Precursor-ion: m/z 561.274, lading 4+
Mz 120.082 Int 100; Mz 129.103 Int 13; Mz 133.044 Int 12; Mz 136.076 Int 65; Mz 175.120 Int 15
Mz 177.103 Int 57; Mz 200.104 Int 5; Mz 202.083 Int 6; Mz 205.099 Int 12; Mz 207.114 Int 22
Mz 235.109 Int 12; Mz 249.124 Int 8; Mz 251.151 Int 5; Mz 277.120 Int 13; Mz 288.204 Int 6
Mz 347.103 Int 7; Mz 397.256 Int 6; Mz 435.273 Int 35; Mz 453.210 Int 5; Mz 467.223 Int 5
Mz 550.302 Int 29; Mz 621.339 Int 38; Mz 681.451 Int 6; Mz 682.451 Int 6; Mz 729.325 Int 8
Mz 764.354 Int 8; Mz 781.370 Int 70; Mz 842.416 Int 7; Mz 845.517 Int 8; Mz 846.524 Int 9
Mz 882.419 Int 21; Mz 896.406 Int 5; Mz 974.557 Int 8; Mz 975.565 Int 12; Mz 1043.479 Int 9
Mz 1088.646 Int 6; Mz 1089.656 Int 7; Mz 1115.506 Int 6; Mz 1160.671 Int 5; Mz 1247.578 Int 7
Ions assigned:
- 175.120: y(1)
- 288.204: y(2)
- 435.273: y(3)
- 550.302: y(4)
- 621.339: y(5)
- 781.370: y(6)
- 882.419: y(7)
- 205.099: b(2)
- 1247.578: b(11)
- 177.103: a(2)
- 202.083: internal SN
- 249.124: internal FE-CO
- 277.120: internal FE
- 347.103: internal C[Carbamidomethyl]AD
- 453.210: internal VTHD
- 120.082: imm(F)
- 133.044: imm(C(cam))
Putative IDs:
1. GFFEVTHDISNLTC[Carbamidomethyl]ADFLR 0.99
PTMs: carbamidomethylation on C14; Formula: C100H148N26O31S; Theoretical neutral mass: 2241.0525 Da; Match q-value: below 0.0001; Neutral mass: 2241.067 Da; Residues the ladder does not order: G1-F2, F3-N11

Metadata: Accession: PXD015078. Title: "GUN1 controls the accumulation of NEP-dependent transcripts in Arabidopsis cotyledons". Organism(s): Arabidopsis thaliana. Sample details: strain: Col-0; genotype: wild type; material: seedlings (cotyledons); treatment: none (no lincomycin); time: 6 days after sowing; extract: soluble protein fraction. The sample was digested using trypsin. Acquisition instrument: Q Exactive.